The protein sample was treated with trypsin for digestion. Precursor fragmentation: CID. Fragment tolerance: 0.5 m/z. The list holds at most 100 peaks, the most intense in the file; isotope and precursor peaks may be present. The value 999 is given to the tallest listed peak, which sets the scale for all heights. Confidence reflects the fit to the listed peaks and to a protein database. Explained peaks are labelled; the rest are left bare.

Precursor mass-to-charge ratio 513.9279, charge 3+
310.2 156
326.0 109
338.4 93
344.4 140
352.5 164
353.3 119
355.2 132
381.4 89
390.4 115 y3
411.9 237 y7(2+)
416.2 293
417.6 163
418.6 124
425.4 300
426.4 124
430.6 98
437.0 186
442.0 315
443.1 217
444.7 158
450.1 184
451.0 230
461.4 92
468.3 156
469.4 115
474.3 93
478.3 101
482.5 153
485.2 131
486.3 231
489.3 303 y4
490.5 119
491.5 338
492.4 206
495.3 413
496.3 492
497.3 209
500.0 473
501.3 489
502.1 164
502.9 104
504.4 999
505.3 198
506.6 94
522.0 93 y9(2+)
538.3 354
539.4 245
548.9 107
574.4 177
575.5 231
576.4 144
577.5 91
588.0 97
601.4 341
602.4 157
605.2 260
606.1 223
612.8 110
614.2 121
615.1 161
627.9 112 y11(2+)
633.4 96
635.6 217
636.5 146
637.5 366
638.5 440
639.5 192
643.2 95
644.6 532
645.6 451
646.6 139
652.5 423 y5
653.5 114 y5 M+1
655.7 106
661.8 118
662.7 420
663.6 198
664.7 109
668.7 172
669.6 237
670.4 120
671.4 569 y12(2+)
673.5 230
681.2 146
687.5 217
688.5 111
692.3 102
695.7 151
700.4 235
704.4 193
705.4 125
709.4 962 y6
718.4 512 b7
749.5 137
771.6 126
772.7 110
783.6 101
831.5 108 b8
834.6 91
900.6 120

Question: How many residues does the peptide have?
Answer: 14 amino acid residues.

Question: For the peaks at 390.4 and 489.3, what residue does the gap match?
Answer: The peaks are 98.9 apart, matching valine (V) with residue mass 99.1.

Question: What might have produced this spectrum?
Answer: {"VVSPDGYIGYVENK": "high, 99%"}

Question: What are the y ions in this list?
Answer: y3, y4, y5, y6, y7, y9, y11 and y12.

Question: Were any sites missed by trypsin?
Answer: Missed sites: 0.